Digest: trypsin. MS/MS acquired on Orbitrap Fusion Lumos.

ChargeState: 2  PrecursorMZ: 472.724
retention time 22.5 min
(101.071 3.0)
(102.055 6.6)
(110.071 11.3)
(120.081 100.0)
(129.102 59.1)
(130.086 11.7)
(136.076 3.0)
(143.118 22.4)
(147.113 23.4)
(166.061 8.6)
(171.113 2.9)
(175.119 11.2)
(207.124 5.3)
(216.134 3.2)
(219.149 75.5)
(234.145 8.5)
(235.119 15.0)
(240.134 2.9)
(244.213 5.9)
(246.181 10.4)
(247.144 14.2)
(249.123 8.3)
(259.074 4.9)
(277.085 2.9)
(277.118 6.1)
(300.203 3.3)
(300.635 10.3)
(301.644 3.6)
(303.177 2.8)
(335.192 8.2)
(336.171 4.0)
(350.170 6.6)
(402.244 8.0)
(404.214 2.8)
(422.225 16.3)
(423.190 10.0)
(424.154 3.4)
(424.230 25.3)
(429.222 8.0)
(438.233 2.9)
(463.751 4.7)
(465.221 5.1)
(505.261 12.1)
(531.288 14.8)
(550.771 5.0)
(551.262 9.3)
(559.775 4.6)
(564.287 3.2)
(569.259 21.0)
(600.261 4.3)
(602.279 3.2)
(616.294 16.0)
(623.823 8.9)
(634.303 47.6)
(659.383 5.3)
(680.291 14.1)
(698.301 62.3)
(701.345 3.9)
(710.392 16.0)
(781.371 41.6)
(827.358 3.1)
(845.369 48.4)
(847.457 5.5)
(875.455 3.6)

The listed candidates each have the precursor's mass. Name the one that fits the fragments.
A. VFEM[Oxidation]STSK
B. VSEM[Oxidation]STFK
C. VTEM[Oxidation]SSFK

Answer: A
b and y ions matched: 9 for A, 3 for B and 3 for C.

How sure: confident
Assigned peaks:
imm. E	102.055
imm. F	120.081
y1-H2O+	129.102
y1-NH3+	130.086
y1+	147.113
y2-H2O+	216.134
a2+	219.149
y2+	234.145
b2+	247.144
int(FE-CO)	249.123
int(EM[Oxidation]-H2O)	259.074
int(EM[Oxidation])	277.085
int(FE)	277.118
y3+	335.192
y4-H2O+	404.214
y4+	422.225
y7++	423.190
int(FEM[Oxidation])	424.154
y5-CH4SO+	505.261
y5+	569.259
y6-CH4SO+	634.303
y6-H2O+	680.291
y6+	698.301
y7-CH4SO+	781.371
y7-H2O+	827.358
y7+	845.369